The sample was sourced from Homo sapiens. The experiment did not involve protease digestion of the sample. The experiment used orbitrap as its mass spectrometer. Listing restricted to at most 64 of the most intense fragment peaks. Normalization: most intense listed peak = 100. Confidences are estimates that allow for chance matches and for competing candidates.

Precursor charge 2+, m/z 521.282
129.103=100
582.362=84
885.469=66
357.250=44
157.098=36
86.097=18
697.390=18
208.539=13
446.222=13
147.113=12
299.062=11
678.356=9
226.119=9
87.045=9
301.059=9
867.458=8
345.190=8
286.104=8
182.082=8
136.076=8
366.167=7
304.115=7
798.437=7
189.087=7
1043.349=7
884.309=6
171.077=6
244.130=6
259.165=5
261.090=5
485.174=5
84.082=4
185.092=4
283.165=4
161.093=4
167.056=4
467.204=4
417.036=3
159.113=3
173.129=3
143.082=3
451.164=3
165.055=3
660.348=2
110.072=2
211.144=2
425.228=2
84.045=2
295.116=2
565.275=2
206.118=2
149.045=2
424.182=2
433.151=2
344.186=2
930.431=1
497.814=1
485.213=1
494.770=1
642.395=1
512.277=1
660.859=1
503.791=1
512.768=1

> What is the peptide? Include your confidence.
#1 GVSTDPQPLK | 99%

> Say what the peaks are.
  147.113 y1
  357.250 y3
  582.362 y5
  697.390 y6
  798.437 y7
  885.469 y8
  157.098 b2
  244.130 b3
  867.458 y8-H2O
  226.119 b3-H2O
  129.103 a2
  512.277 p-H2O++
  512.768 p-NH3++
  161.093 int. ST-CO
  171.077 int. ST-H2O
  189.087 int. ST
  211.144 int. PL
  286.104 int. STD-H2O
  304.115 int. STD
  84.045 imm(Q-NH3)
  84.082 imm(K-NH3)
  86.097 imm(L/I)

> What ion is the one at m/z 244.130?
What appears at m/z 244.130 is b3, namely the first 3 residues (GVS), charge 1+.

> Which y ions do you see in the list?
y1, y3, y5, y6, y7 and y8.

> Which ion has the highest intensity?
m/z 129.103 is a2: the first 2 residues (GV), charge 1+, minus CO.